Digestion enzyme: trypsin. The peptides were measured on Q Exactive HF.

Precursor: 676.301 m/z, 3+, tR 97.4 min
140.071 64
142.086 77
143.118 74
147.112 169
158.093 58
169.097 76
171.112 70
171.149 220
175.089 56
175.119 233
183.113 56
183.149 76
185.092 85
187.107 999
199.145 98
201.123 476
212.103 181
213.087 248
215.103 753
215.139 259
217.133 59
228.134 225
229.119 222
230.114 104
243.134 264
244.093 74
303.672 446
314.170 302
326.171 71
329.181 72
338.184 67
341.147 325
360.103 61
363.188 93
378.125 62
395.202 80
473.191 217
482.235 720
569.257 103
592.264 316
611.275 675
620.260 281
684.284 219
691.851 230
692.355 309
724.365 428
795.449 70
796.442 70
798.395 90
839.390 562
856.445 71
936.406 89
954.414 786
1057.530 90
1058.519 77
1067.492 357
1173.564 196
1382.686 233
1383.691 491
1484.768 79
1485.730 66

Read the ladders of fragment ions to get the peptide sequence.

From precursor m/z 676.301 and charge 3+, the neutral mass comes to 2025.881 Da.

y series read C-terminus first; origin at water plus a proton (19.018):
y1 175.119: +156.101 = R
y2 338.184: +163.065 = Y
y3 395.202: +57.018 = G
y4 482.235: +87.033 = S
y5 611.275: +129.040 = E
y6 724.365: +113.090 = L/I
y7 839.390: +115.025 = D
y8 954.414: +115.024 = D
y9 1067.492: +113.078 = L/I
MH+ minus the last y ion: 959.40 = a gap (residues unknown)

In the b series, reading runs from the N-terminus and begins at a proton (1.007):
b2 243.134: +242.127 = a gap that may be E + L/I, or K + N (this step gives no order)
b4 473.191: +230.057 = possibly D + D
b5 620.260: +147.069 = F

Between the cleavages of b 620.260 and y 1067.492, by the precursor mass: 340.14 = a gap (residues unknown)

Putting the steps together: [242.127 Da][230.057 Da]F[340.14 Da]LDDLESGYR. This is not a full sequence. L stands for leucine or isoleucine, which have the same mass.

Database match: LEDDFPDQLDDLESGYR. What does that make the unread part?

- LE: calculated 242.127, observed 242.127
- DD: calculated 230.054, observed 230.057
- PDQ: calculated 340.138, observed 340.14
Peptide mass: 2025.880 Da (calculated).

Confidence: 0.99
Ion assignments: 158.093 y1-NH3; 175.119 y1; 215.139 a2; 243.134 b2; 338.184 y2; 341.147 int(PDQ); 360.103 int(EDD); 395.202 y3; 473.191 b4; 482.235 y4; 569.257 int(PDQLD); 592.264 a5; 611.275 y5; 620.260 b5; 684.284 int(PDQLDD); 724.365 y6; 839.390 y7; 936.406 y8-H2O; 954.414 y8; 1067.492 y9